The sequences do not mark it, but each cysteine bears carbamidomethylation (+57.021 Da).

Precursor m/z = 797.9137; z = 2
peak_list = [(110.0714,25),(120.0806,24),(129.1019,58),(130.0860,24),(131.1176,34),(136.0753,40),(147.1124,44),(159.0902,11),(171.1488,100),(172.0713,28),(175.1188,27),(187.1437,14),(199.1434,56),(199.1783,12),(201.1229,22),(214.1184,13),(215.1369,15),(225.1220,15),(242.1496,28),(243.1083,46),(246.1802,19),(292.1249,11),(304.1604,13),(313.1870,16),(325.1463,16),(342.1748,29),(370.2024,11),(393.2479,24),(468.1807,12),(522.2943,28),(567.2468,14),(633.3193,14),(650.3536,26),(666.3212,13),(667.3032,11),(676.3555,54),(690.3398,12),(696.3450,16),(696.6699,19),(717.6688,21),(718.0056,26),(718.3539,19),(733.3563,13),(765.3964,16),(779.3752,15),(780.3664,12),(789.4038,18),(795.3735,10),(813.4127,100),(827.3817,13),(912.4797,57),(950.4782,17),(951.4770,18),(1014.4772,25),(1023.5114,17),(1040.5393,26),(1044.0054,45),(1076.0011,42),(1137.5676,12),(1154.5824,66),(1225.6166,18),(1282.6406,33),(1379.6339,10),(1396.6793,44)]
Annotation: 147.1124: y(1) +K | 246.1802: y(2) +V | 393.2479: y(3) +F | 522.2943: y(4) +E | 650.3536: y(5) +Q | 813.4127: y(6) +Y | 912.4797: y(7) +V | 1040.5393: y(8) +Q | 1154.5824: y(9) +N | 1225.6166: y(10) +A | 1282.6406: y(11) +G | 1396.6793: y(12) +N | 199.1434: b(2) +VV | 313.1870: b(3) +N | 129.1019: y(1)-H2O | 130.0860: y(1)-NH3 | 633.3193: y(5)-NH3 | 1023.5114: y(8)-NH3 | 666.3212: b(7)-NH3 | 171.1488: a(2) | 789.4038: parent-NH3²⁺ | 172.0713: internal NG | 214.1184: internal VN | 243.1083: internal NQ | 342.1748: internal NQV | 120.0806: imm. F | 136.0753: imm. Y
Leading candidate: VVNGANQVYQEFVK
Probability: 99%
Modifications: none
Mass error: -1.4 ppm
Intensity explained: 58%
Bonds covered: 12 of 13
Precursor neutral mass: 1593.813 Da

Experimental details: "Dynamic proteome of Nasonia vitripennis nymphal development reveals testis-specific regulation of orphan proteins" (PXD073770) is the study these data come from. Organism: Nasonia vitripennis. The proteins underwent trypsin digestion. Instrument | Q Exactive HF.